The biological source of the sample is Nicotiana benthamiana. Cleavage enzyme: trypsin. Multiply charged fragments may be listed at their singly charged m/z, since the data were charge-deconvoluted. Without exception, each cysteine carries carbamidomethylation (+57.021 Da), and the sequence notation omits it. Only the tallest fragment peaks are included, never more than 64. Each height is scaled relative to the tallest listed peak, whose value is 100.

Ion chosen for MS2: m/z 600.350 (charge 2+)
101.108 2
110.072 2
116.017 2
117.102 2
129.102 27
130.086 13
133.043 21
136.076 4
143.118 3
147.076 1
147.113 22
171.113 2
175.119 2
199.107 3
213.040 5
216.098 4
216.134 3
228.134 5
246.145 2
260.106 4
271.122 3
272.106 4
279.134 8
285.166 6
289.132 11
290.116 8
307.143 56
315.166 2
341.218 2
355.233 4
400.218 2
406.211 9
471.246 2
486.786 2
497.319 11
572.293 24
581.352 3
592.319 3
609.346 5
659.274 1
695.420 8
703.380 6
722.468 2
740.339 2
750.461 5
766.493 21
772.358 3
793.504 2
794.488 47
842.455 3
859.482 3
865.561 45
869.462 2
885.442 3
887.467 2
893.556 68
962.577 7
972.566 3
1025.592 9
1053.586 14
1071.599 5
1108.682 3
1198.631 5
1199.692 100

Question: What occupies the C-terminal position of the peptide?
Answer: Lysine, i.e. K.

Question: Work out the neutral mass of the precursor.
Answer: Neutral mass = 2 × (m/z − 1.00728) = 1198.685 Da.

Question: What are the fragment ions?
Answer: {"147.113": "y1", "307.143": "y2", "406.211": "y3", "703.380": "y6", "859.482": "y7", "972.566": "y8", "486.786": "y8++", "228.134": "b3", "341.218": "b4", "497.319": "b5", "695.420": "b7", "794.488": "b8", "893.556": "b9", "1053.586": "b10", "129.102": "y1-H2O", "130.086": "y1-NH3", "289.132": "y2-H2O", "290.116": "y2-NH3", "842.455": "y7-NH3", "766.493": "a8", "865.561": "a9", "1025.592": "a10", "1199.692": "p", "143.118": "int. GI-CO", "171.113": "int. GI", "199.107": "int. PT", "260.106": "int. VC", "101.108": "immonium K", "133.043": "immonium C(cam)"}

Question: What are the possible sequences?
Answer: GGIIRPTVVCK, 0.99

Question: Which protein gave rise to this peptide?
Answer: Uncharacterized protein LOC104226034 (LOC104226034, A0A1U7WG33, Nicotiana sylvestris), residues 92 to 102 (other genes whose proteins hold it: 3).